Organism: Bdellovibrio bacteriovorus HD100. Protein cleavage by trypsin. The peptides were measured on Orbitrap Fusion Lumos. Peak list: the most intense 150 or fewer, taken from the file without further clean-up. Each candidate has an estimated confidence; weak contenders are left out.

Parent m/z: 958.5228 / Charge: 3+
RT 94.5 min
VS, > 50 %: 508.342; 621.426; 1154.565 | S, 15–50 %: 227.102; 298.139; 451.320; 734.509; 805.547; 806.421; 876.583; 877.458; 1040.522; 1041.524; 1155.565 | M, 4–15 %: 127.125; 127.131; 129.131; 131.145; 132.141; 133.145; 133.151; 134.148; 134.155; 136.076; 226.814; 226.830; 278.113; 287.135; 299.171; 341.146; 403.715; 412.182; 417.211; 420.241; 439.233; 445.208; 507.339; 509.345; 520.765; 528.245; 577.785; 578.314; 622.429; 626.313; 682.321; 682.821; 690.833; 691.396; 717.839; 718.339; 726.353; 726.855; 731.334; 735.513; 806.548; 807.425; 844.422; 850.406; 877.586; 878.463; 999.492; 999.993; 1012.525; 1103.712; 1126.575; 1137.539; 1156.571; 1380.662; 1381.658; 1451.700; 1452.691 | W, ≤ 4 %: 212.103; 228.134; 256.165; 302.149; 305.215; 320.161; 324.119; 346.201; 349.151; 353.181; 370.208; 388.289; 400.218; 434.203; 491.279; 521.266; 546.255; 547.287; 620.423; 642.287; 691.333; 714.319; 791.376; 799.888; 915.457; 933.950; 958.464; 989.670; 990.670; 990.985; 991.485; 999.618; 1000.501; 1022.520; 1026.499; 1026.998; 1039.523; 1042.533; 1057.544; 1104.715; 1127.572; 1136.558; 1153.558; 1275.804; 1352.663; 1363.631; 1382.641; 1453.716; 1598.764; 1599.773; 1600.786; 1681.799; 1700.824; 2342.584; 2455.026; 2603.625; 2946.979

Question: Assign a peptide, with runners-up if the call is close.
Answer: [TMTpro]-DASLDAYNPEAFTANIAAIIGK[TMTpro] (0.99)

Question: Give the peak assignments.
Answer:
ion	m/z
y1	451.320
y2	508.342
y3	621.426
y4	734.509
y5	805.547
y6	876.583
y7	989.670
y8	1103.712
y10	1275.804
b1	420.241
b2	491.279
b3	578.314
b4	691.396
b5	806.421
b6	877.458
b7	1040.522
b8	1154.565
b10	1380.662
b11	1451.700
b12	1598.764
b7-H2O	1022.520
b8-H2O	1136.558
b8-NH3	1137.539
b10-NH3	1363.631
b13-H2O	1681.799
a7	1012.525
a8	1126.575
a10	1352.663
NP internal	212.103
PE internal	227.102
NI internal	228.134
IAA internal	256.165
YN internal	278.113
TAN internal	287.135
PEA internal	298.139
ANI internal	299.171
AFT-H2O internal	302.149
AFT internal	320.161
NPE internal	341.146
AYN internal	349.151
ANIA internal	370.208
TANI internal	400.218
NPEA internal	412.182
FTAN internal	434.203
PEAF internal	445.208
PEAFT internal	546.255
Imm-Y	136.076
whole tag	305.215
reporter	127.125
reporter	127.131
reporter	129.131
reporter	131.145
reporter	132.141
reporter	133.145
reporter	133.151
reporter	134.148
reporter	134.155
y2 M+1	509.345
y3 M+1	622.429
y4 M+1	735.513
y5 M+1	806.548
b5 M+1	807.425
y6 M+1	877.586
b6 M+1	878.463
y7 M+1	990.670
b7 M+1	1041.524
b7 M+2	1042.533
y8 M+1	1104.715
a8 M+1	1127.572
b8 M+1	1155.565
b8 M+2	1156.571
b10 M+1	1381.658
b11 M+1	1452.691
b12 M+1	1599.773
b12 M+2	1600.786